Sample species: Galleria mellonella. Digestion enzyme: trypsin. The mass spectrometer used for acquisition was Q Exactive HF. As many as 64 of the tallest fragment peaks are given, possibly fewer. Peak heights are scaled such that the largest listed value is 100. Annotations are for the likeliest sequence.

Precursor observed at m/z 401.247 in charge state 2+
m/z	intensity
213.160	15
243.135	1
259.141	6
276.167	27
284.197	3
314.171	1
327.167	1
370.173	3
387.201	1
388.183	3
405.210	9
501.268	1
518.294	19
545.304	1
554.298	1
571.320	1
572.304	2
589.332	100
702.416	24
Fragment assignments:
213.16 b2
243.14 int(LE)
259.14 y2-NH3
276.17 y2
284.20 b3
314.17 int(ALE)
387.20 y3-H2O
388.18 y3-NH3
405.21 y3
501.27 y4-NH3
518.29 y4
571.32 y5-H2O
572.30 y5-NH3
589.33 y5
702.42 y6
Putative peptide: VLALETR [secure, 99%]
Mods: none
Elemental formula: C35H64N10O11
Calculated monoisotopic mass: 800.4756 Da
Share of listed intensity explained: 97%
Bonds covered: 5 of 6
Precursor neutral mass: 800.479 Da
Order not shown by the fragments: T6-R7